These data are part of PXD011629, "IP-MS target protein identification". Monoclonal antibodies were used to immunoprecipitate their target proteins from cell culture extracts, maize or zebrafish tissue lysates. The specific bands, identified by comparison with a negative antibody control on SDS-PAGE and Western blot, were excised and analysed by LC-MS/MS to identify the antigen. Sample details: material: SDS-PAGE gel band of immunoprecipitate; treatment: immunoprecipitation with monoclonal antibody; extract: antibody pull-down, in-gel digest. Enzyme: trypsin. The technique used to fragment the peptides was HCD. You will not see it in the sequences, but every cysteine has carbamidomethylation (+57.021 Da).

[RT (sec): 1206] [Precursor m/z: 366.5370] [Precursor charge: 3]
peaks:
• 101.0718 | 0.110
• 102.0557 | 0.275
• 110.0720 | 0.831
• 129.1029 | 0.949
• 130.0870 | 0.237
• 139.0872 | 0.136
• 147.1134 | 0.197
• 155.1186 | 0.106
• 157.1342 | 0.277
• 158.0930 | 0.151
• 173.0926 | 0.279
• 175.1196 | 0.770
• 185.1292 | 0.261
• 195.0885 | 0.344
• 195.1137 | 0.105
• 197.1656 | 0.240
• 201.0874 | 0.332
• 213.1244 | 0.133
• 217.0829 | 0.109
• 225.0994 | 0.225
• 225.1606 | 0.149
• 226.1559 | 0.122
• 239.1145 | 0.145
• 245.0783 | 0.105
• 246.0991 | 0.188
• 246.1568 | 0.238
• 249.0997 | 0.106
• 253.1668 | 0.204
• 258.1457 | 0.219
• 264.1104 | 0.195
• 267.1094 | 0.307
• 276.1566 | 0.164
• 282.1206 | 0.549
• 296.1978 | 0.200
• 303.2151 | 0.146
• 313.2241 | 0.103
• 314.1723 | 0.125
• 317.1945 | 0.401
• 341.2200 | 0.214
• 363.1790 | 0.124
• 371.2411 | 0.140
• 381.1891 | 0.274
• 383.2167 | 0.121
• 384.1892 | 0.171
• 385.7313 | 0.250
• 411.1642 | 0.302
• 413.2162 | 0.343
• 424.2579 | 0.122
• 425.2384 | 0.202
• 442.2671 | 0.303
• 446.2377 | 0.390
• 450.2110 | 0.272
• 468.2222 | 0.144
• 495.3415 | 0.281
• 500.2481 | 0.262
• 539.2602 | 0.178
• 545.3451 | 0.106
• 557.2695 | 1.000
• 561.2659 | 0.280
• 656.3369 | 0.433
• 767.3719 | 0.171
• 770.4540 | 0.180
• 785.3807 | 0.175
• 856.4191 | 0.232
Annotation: 147.1134 is y1; 276.1566 is y2; 413.2162 is y3; 500.2481 is y4; 557.2695 is y5; 656.3369 is y6; 785.3807 is y7; 856.4191 is y8; 313.2241 is b3; 442.2671 is b4; 129.1029 is y1-H2O; 130.0870 is y1-NH3; 258.1457 is y2-H2O; 539.2602 is y5-H2O; 767.3719 is y7-H2O; 384.1892 is y7-H2O^2; 225.1606 is b2-NH3; 296.1978 is b3-NH3; 424.2579 is b4-H2O; 425.2384 is b4-NH3; 213.1244 is b4-NH3^2; 314.1723 is int LAE; 411.1642 is int GSHE; 102.0557 is imm E; 110.0720 is imm H
Leading candidate: KLAEVGSHEK
ID confidence: very strong
Runners-up: none close
Theoretical neutral mass: 1096.5877 Da
Explained intensity: 46%
Source protein: Membrane-associated tyrosine- and threonine-specific cdc2-inhibitory kinase (PKMYT1, Q99640)
Protein positions: 154-163
Order taken from the database: K1-L2
Apparently also in the isolation window: HGSVSADEAAR, charge 3, m/z 367.18; its peaks: 175.1196 is y1; 195.0885 is b2; 246.1568 is y2; 282.1206 is b3; 317.1945 is y3; 381.1891 is b4; 446.2377 is y4; 468.2222 is b5; 561.2659 is y5